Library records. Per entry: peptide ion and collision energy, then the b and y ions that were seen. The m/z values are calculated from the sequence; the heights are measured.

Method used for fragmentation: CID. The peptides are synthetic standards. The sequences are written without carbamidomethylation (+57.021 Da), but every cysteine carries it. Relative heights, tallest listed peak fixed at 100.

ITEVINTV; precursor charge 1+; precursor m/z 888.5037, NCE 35
333.177 1 y3
344.182 6 b3
443.250 51 b4
446.261 10 y4
545.329 8 y5
556.334 74 b5
670.377 51 b6
674.372 8 y6
771.425 100 b7

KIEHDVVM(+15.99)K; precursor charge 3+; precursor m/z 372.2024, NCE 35
246.646 46 y4^2+
254.648 31 b4^2+
294.148 85 y2
304.160 62 y5^2+
312.161 46 b5^2+
361.695 31 b6^2+
393.217 62 y3
437.210 23 y7^2+
484.747 23 b8^2+
492.285 38 y4
493.752 100 y8^2+
508.288 15 b4
607.312 38 y5

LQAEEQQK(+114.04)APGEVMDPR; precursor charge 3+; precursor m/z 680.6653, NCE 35
242.150 6 b2
272.172 70 y2
313.187 4 b3
373.679 1 y6^2+
387.199 2 y3
442.230 8 b4
450.716 23 y8^2+
486.234 4 y9^2+
518.239 6 y4
535.267 6 b8^2+
570.786 18 b9^2+
571.272 15 b5
607.303 9 y10^2+
617.308 10 y5
619.312 5 b10^2+
647.823 5 b11^2+
671.333 49 y11^2+
699.331 9 b6
712.344 5 b12^2+
735.362 3 y12^2+
746.350 5 y6
761.878 8 b13^2+
799.883 4 y13^2+
803.372 5 y7
827.389 15 b7
864.404 7 y14^2+
884.912 66 b15^2+
900.424 100 y8
933.439 1 b16^2+
963.952 2 y16^2+
971.461 6 y9
1069.527 9 b8
1140.564 28 b9
1213.599 2 y10

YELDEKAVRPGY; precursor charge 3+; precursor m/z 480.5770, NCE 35
293.113 20 b2
331.685 1 y6^2+
336.155 3 y3
395.732 2 y7^2+
406.197 2 b3
460.253 39 y8^2+
492.257 4 y4
517.767 5 y9^2+
521.224 16 b4
574.309 100 y10^2+
591.325 5 y5
629.825 9 b11^2+
638.830 28 y11^2+
662.362 8 y6

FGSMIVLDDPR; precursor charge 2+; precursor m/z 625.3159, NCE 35
272.172 86 y2
292.129 4 b3
387.199 4 y3
423.170 4 b4
502.226 15 y4
523.271 3 y9^2+
536.254 18 b5
551.782 6 y10^2+
615.310 26 y5
635.322 8 b6
714.378 51 y6
748.406 12 b7
827.462 19 y7
863.433 11 b8
958.503 4 y8
978.460 100 b9
1045.535 2 y9
1102.556 1 y10

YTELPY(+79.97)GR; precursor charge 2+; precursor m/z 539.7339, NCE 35
265.118 13 b2
286.615 7 y4^2+
394.161 20 b3
407.678 3 y6^2+
458.202 3 y7^2+
475.170 2 y3
507.245 43 b4
572.223 100 y4
685.307 31 y5
814.349 14 y6
915.397 2 y7

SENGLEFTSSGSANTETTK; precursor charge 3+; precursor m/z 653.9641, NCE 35
217.082 28 b2
331.125 7 b3
349.208 14 y3
388.146 10 b4
426.209 10 y8^2+
454.720 10 y9^2+
478.251 10 y4
498.236 7 y10^2+
501.230 45 b5
541.752 14 y11^2+
579.298 24 y5
592.276 24 y12^2+
630.273 69 b6
665.810 3 y13^2+
693.341 41 y6
730.331 17 y14^2+
764.378 24 y7
777.341 55 b7
815.384 10 y16^2+
851.411 10 y8
872.405 100 y17^2+
878.389 28 b8
908.432 17 y9
965.421 10 b9
995.464 7 y10
1052.453 14 b10
1109.475 10 b11
1267.544 3 b13

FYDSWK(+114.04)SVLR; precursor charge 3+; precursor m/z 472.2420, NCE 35
175.119 9 y1
288.203 26 y2
311.139 19 b2
358.724 40 y5^2+
387.271 14 y3
426.166 10 b3
451.764 13 y6^2+
495.280 23 y7^2+
513.198 5 b4
514.727 2 b7^2+
552.793 100 y8^2+
564.261 5 b8^2+
620.803 2 b9^2+
634.325 32 y9^2+
699.277 12 b5
716.441 9 y5

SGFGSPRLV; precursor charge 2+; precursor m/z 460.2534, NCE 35
145.061 2 b2
231.170 2 y2
286.182 7 y5^2+
292.129 32 b3
345.172 1 b7^2+
349.151 13 b4
387.271 7 y3
388.227 75 y7^2+
401.714 20 b8^2+
416.737 4 y8^2+
436.183 30 b5
484.324 93 y4
571.356 31 y5
628.378 100 y6
689.337 3 b7
775.446 5 y7
802.421 6 b8

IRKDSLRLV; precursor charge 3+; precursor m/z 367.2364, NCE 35
118.086 3 y1
199.647 4 b3^2+
231.170 3 y2
257.161 100 b4^2+
270.192 10 b2
294.197 3 y5^2+
300.677 6 b5^2+
351.711 22 y6^2+
357.219 9 b6^2+
387.271 39 y3
398.287 16 b3
415.758 7 y7^2+
435.269 19 b7^2+
491.811 19 b8^2+
493.809 15 y8^2+
500.355 46 y4
513.314 9 b4
587.388 42 y5
600.346 1 b5
702.414 3 y6

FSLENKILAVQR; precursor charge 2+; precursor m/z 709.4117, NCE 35
303.178 24 y2
348.192 1 b3
350.229 1 y6^2+
402.246 33 y3
414.277 3 y7^2+
416.732 3 b7^2+
471.298 8 y8^2+
473.283 82 y4
477.234 7 b4
508.792 3 b9^2+
535.819 9 y9^2+
558.327 2 b10^2+
586.367 58 y5
591.277 3 b5
592.362 24 y10^2+
622.356 4 b11^2+
635.878 8 y11^2+
699.451 100 y6
719.372 11 b6
827.546 3 y7
832.456 27 b7
941.589 21 y8
945.540 47 b8
1016.578 22 b9
1070.632 9 y9
1115.646 20 b10
1183.716 2 y10
1243.704 10 b11
1270.748 4 y11

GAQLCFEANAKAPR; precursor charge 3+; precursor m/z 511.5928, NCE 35
257.124 11 b3
272.172 1 y2
328.696 3 y6^2+
343.209 2 y3
364.214 7 y7^2+
370.208 9 b4
428.735 9 y8^2+
502.270 31 y9^2+
530.239 4 b5
582.285 90 y10^2+
638.827 100 y11^2+
677.308 1 b6
702.856 21 y12^2+
806.350 1 b7

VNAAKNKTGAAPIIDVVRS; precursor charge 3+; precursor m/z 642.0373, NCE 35
214.119 8 b2
262.151 3 y2
285.156 8 b3
299.669 1 b6^2+
356.193 4 b4
361.219 3 y3
414.240 3 b8^2+
442.751 3 b9^2+
449.771 54 y8^2+
460.288 20 y4
478.270 4 b10^2+
484.288 4 b5
485.290 7 y9^2+
513.788 17 b11^2+
520.809 6 y10^2+
549.319 8 y11^2+
562.315 11 b12^2+
575.315 42 y5
598.331 15 b6
599.843 20 y12^2+
618.857 34 b13^2+
663.891 6 y13^2+
675.399 8 b14^2+
688.399 55 y6
720.912 10 y14^2+
726.426 10 b7
732.912 25 b15^2+
782.446 17 b16^2+
784.960 17 y15^2+
801.483 25 y7
820.478 31 y16^2+
827.473 3 b8
831.981 20 b17^2+
855.997 38 y17^2+
884.495 3 b9
898.536 100 y8
910.031 14 b18^2+
913.018 11 y18^2+
955.532 7 b10
969.573 11 y9
1026.569 39 b11
1040.610 3 y10
1097.631 4 y11
1198.679 3 y12

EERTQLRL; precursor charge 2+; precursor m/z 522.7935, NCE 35
288.203 4 y2
393.751 25 y6^2+
401.287 18 y3
415.194 3 b3
457.246 50 b7^2+
458.272 100 y7^2+
529.346 3 y4
630.393 8 y5
644.300 2 b5
757.384 4 b6